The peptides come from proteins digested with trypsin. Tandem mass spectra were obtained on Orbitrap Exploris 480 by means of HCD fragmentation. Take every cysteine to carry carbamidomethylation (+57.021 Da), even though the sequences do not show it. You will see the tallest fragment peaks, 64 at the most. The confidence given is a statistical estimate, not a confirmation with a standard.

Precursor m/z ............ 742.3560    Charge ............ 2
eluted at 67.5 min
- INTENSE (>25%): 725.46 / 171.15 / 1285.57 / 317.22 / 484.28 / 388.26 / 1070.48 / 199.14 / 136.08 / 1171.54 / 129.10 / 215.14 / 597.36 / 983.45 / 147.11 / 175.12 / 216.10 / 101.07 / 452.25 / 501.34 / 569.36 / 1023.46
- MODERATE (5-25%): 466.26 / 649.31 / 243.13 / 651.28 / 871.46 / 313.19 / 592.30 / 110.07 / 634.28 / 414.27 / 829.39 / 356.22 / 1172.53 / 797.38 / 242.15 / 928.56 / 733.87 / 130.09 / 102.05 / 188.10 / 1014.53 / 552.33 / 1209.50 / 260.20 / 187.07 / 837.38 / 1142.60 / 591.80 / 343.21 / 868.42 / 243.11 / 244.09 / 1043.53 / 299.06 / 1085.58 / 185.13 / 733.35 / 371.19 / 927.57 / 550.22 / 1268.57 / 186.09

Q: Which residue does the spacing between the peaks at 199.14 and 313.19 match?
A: Spacing 114.05 -> asparagine (N), residue mass 114.04.

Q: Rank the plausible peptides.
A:
1. VVNTSDADMVAAYK | secure, 99%

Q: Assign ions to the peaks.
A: 129.10 = y1-H2O, 130.09 = y1-NH3, 136.08 = imm(Y), 147.11 = y1, 171.15 = a2, 199.14 = b2, 242.15 = internal VAA, 313.19 = b3, 452.25 = y4, 634.28 = y12-H2O^2, 733.35 = parent-H2O^2, 797.38 = y7, 868.42 = y8, 983.45 = y9, 1070.48 = y10, 1285.57 = y12

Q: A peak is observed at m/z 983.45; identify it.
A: m/z 983.45 is identified as y9, representing the last 9 residues (DADMVAAYK), charge 1+.

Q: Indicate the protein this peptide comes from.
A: Transport protein (pRL90288, Q1M8F4, Rhizobium johnstonii), residues 166 to 179 (shared; other genes: 17).